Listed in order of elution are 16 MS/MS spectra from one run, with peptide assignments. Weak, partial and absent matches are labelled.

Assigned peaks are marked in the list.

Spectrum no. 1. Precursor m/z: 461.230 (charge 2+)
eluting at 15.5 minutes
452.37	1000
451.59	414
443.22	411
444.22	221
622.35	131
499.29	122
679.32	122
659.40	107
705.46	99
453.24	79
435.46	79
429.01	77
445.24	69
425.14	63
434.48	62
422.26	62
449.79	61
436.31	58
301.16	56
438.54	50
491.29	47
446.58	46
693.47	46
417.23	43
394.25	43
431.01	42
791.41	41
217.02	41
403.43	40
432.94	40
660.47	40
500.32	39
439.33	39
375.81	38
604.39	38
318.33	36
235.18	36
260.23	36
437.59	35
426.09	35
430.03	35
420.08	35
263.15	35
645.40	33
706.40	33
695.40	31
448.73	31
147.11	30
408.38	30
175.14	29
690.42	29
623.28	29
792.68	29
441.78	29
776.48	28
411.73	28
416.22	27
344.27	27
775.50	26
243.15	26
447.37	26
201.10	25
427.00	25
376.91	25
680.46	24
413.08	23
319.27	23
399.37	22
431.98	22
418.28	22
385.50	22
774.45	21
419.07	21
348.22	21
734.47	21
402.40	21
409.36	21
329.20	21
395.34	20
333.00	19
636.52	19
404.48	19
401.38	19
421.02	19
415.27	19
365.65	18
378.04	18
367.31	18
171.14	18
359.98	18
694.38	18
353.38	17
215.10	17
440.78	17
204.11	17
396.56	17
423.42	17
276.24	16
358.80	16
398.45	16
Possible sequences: no peptide assigned

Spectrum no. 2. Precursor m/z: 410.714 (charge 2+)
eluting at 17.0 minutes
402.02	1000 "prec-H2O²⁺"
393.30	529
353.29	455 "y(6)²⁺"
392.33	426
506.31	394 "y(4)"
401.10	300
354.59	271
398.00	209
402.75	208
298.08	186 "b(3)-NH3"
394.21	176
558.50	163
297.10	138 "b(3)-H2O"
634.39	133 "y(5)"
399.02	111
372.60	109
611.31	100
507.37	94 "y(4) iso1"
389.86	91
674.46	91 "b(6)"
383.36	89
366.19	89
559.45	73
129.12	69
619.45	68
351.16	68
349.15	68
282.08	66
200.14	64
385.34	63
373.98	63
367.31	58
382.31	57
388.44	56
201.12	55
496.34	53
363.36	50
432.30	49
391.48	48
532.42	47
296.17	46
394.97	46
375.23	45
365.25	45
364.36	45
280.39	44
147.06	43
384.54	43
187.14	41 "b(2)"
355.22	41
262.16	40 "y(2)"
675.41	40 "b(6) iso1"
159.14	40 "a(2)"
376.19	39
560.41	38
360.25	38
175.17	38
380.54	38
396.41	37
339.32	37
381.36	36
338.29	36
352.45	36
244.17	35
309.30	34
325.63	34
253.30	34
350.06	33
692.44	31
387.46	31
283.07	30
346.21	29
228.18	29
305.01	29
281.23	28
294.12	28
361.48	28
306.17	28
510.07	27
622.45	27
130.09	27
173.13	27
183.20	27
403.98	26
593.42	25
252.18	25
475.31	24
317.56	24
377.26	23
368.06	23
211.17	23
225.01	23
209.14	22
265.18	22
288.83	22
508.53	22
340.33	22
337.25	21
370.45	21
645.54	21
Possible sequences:
* DAKPFDK (prob. 0.40)
* something else (prob. 0.60)

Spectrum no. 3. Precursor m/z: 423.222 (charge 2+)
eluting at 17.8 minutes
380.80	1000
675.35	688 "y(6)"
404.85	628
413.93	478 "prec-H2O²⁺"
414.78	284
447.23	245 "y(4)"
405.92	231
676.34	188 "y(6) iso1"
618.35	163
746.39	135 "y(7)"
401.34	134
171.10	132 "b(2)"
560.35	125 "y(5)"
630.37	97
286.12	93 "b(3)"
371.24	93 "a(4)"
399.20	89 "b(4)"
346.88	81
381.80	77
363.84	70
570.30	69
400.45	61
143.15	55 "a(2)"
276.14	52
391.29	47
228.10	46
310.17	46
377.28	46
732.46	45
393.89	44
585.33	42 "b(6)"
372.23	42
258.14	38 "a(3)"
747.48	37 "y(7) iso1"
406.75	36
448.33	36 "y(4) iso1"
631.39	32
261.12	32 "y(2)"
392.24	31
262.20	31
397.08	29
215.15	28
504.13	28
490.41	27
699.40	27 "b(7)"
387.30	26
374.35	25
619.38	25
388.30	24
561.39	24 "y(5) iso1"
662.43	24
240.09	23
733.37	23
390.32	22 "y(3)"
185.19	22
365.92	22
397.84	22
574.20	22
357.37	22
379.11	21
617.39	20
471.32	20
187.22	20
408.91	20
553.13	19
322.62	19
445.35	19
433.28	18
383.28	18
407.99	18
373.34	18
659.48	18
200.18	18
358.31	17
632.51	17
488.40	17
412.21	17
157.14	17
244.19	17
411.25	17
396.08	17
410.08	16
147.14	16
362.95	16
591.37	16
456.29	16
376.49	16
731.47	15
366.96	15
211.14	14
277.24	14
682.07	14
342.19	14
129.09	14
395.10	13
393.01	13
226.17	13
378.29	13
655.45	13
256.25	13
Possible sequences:
* VADIGENK (prob. 0.95)

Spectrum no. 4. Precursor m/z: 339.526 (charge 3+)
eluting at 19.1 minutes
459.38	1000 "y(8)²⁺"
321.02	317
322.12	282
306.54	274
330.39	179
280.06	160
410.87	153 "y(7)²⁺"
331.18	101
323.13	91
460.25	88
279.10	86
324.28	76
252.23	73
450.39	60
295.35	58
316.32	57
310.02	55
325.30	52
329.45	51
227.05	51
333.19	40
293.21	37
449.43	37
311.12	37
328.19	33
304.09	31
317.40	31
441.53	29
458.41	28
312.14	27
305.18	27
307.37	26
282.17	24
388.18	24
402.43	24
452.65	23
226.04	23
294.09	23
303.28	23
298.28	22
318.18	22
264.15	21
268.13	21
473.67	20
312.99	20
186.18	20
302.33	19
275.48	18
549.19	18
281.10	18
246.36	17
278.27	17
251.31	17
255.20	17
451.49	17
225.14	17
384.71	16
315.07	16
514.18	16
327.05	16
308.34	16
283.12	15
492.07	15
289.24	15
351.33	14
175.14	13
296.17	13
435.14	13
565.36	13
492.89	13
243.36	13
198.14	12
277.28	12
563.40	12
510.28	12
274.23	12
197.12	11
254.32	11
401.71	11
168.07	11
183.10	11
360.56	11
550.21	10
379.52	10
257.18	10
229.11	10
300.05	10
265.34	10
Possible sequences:
* VPSTEDKLK (prob. 0.25)
* something else (prob. 0.75)

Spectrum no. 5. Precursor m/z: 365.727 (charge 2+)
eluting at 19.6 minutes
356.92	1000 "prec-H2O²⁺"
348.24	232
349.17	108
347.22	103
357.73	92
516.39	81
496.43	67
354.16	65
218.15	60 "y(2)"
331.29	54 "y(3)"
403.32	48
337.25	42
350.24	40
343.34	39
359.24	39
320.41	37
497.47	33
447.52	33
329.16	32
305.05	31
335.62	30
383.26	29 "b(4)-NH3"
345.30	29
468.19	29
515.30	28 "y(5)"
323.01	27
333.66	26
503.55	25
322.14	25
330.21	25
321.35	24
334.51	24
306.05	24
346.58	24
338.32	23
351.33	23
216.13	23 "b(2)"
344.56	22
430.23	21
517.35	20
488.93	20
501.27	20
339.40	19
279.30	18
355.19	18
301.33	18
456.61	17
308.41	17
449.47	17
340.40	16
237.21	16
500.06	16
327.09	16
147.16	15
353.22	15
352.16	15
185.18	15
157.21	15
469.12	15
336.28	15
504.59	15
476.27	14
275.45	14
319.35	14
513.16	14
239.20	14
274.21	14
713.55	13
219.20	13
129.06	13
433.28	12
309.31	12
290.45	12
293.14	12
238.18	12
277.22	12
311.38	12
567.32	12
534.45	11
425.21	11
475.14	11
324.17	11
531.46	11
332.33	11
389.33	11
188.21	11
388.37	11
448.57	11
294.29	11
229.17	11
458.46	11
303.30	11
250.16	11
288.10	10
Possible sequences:
* QSAIIAK (prob. 0.25)
* QSALIAK (prob. 0.10)
* something else (prob. 0.65)
The I/L forms fit the peaks equally well.

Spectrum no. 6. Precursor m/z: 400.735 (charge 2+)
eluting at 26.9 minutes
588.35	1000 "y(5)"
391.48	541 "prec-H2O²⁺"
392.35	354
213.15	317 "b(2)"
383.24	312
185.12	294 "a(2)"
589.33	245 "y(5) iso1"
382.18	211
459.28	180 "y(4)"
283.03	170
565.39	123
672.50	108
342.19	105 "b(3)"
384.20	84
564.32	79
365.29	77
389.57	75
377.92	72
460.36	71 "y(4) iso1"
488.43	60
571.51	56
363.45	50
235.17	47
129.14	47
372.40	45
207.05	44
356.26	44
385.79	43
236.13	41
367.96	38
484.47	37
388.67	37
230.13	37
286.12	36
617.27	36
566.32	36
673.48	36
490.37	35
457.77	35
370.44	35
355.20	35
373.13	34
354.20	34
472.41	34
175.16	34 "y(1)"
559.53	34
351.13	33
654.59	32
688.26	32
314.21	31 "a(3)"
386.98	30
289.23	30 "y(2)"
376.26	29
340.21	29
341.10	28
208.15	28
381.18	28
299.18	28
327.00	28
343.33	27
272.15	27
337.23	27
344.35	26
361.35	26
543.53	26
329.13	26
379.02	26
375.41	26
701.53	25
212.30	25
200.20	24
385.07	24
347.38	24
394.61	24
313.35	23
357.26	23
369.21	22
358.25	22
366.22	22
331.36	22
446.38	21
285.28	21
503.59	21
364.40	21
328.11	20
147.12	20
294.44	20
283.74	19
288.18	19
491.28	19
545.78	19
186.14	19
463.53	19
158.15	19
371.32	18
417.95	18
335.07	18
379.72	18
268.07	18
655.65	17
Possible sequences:
* VLEAVNR (prob. 0.90)
Taxon: Clostridioides difficile

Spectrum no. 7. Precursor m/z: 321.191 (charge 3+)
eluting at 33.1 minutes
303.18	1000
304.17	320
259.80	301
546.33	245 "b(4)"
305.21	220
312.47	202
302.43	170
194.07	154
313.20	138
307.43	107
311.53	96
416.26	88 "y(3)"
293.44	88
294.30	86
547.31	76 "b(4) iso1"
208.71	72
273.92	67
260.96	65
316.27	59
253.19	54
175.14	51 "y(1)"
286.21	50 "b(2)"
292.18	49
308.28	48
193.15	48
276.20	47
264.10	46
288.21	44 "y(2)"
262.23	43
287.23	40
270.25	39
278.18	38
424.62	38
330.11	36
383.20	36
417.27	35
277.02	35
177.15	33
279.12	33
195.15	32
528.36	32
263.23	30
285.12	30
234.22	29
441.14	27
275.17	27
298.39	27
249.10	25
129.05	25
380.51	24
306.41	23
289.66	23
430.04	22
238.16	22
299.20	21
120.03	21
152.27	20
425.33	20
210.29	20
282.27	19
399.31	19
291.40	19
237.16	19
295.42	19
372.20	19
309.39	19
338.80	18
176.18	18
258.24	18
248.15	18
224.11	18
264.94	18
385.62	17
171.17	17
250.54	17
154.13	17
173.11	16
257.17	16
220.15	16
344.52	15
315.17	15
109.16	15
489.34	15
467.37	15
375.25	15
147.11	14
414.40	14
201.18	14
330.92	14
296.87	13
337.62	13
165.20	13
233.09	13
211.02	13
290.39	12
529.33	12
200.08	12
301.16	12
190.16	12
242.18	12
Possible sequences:
* REYPKLR (prob. 0.55)
* something else (prob. 0.45)

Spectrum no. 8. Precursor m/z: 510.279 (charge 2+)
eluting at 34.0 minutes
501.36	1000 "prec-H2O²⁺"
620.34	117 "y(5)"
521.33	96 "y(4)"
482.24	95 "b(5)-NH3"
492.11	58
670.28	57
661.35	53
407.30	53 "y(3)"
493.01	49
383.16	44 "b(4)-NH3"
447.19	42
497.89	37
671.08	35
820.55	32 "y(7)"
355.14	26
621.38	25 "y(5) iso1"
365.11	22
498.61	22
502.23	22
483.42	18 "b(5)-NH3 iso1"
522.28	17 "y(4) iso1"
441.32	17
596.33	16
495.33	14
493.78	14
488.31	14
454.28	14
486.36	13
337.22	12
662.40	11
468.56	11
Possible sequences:
* QASIVNPYK (prob. 0.85)
* something else (prob. 0.15)
Taxon: Clostridioides difficile

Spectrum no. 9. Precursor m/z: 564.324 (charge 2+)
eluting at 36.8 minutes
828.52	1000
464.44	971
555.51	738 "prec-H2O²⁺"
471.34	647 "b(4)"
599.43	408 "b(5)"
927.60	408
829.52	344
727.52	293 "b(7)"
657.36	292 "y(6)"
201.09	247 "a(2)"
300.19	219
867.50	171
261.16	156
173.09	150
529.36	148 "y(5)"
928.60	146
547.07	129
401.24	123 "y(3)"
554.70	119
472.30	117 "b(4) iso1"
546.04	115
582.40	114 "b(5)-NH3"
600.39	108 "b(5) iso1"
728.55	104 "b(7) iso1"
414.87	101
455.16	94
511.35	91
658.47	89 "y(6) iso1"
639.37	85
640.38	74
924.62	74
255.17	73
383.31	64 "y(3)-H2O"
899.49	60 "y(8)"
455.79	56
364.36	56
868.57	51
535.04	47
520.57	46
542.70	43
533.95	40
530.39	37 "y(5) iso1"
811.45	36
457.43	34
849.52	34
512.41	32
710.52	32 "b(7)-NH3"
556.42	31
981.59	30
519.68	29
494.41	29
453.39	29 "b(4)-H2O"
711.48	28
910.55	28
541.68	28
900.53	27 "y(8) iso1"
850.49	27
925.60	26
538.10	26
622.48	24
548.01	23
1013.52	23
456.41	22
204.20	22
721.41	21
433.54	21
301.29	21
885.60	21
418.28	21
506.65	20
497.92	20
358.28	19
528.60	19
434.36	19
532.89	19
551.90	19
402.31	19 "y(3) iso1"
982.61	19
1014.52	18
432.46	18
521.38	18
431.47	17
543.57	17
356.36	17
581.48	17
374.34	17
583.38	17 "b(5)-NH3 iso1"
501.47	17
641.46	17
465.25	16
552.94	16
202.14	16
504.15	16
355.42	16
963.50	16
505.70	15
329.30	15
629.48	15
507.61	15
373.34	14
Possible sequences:
* LDEIQAGLLR (prob. 0.60)
* something else (prob. 0.40)

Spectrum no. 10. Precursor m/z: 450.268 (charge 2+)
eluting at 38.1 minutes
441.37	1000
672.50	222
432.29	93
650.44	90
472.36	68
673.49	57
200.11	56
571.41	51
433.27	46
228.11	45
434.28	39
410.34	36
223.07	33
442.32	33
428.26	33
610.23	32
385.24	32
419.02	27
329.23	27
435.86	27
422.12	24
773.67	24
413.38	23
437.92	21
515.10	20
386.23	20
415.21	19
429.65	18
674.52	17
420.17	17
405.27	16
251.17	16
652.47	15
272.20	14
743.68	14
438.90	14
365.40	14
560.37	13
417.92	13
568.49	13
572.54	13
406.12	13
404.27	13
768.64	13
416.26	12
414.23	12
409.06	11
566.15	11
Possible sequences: unknown

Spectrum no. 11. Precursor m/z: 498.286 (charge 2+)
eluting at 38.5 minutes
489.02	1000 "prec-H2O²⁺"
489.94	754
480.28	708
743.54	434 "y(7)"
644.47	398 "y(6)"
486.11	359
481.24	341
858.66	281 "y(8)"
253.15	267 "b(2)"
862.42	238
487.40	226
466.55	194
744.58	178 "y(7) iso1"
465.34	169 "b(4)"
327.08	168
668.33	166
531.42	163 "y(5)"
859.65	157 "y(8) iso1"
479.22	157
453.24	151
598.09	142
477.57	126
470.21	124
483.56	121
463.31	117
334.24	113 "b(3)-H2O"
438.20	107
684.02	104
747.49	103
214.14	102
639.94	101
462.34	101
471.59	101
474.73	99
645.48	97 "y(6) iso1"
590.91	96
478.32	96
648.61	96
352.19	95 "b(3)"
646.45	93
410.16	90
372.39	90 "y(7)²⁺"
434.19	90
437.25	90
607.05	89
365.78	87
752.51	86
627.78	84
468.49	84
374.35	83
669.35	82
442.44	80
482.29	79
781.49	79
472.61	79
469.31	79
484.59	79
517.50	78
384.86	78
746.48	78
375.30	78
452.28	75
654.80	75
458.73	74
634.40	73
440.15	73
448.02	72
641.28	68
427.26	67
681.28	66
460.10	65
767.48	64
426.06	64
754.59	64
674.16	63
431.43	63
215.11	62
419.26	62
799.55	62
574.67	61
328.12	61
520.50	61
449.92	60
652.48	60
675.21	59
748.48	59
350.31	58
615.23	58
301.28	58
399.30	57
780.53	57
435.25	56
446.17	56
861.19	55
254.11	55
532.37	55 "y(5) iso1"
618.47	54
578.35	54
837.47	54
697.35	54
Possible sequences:
* HDVLTAIAR (prob. 0.50)
* something else (prob. 0.50)

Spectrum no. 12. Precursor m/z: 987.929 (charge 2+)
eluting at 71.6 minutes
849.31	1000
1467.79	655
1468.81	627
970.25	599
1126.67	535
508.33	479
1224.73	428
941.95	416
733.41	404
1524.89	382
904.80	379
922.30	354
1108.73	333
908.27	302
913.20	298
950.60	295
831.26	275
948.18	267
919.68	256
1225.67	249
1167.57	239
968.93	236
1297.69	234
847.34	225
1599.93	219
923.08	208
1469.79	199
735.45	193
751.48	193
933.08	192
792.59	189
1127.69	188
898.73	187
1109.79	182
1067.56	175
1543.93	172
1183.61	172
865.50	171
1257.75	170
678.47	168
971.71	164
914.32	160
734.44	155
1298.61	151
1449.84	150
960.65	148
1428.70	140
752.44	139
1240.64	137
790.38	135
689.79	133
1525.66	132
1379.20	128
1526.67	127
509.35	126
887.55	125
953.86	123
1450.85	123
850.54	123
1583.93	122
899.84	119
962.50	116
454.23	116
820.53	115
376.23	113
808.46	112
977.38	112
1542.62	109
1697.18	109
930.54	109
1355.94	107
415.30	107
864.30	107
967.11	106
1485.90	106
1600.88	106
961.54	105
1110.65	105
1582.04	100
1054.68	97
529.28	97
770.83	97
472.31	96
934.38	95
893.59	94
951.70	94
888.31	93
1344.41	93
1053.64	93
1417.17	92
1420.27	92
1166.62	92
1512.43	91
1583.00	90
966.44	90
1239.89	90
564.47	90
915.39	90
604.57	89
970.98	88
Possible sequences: no reliable match

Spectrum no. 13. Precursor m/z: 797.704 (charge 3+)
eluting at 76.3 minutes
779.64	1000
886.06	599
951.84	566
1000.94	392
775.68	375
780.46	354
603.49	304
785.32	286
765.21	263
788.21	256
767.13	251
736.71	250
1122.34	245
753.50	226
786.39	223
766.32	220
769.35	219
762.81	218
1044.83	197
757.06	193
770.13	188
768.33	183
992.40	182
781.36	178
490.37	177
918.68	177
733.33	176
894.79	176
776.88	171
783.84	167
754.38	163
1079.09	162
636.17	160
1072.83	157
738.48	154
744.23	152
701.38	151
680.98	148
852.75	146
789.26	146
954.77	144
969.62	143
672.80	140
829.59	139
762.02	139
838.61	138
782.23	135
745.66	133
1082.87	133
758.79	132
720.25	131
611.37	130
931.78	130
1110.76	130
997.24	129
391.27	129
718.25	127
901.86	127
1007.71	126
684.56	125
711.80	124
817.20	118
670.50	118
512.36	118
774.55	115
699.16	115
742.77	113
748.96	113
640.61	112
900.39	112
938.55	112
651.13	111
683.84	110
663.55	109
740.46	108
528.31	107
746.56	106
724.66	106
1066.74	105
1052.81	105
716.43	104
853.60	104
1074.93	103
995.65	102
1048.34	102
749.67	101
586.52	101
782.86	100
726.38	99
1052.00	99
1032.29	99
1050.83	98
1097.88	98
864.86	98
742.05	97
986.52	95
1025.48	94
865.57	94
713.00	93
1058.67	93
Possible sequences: no peptide assigned

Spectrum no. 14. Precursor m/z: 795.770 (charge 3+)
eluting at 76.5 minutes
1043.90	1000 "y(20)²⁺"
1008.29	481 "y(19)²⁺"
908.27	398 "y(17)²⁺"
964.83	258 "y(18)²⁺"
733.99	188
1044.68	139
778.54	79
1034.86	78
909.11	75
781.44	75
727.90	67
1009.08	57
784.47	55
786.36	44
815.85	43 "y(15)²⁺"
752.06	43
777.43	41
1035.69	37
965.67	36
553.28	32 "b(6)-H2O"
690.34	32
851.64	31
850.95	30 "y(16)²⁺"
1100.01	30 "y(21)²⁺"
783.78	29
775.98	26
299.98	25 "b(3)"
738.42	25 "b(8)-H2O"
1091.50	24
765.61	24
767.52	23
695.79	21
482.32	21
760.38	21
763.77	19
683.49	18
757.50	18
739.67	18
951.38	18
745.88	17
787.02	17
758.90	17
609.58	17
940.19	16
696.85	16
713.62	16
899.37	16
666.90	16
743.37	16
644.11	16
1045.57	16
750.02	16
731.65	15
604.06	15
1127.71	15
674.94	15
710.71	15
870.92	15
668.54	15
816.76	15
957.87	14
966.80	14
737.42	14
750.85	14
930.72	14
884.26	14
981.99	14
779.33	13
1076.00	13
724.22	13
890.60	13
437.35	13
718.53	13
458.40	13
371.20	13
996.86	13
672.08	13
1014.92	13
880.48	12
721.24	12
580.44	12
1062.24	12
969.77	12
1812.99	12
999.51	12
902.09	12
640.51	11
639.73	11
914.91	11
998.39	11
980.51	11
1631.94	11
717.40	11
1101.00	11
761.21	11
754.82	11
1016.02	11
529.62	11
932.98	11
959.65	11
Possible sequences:
* DAIASINAQITALNSQIASLDKK (prob. 0.90)

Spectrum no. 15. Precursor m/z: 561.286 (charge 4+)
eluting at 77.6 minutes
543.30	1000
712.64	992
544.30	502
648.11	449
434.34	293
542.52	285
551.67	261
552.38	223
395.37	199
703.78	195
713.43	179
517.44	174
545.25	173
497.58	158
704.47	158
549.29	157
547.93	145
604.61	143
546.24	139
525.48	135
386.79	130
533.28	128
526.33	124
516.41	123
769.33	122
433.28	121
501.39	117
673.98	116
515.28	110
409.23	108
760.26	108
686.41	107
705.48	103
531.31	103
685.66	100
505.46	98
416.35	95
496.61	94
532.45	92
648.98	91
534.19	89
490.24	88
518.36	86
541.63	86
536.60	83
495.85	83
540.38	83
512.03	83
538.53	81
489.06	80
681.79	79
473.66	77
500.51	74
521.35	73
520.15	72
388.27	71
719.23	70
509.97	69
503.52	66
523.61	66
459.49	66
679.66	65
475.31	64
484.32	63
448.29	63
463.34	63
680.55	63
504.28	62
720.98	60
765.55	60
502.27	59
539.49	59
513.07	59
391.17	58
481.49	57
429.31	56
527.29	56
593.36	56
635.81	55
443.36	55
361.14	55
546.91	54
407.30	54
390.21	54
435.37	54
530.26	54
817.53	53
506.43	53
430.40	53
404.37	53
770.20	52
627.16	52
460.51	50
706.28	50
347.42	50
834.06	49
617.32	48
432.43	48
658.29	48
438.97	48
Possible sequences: no confident match

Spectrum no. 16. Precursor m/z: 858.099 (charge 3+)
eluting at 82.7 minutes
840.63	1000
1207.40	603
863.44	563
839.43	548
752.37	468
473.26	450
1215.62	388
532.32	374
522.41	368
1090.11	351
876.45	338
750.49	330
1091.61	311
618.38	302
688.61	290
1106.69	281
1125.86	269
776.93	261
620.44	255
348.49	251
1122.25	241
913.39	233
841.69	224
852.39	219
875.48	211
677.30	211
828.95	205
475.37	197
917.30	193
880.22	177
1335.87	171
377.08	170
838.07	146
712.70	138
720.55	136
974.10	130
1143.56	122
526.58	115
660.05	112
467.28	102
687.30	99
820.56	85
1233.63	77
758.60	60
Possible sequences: no confident match

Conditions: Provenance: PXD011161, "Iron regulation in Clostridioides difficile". Sample origin: Clostridioides difficile 050-P50-2011. The protease used was trypsin. These are CID spectra acquired on LTQ Orbitrap Elite. MS2 resolution: low (0.5 m/z tolerance).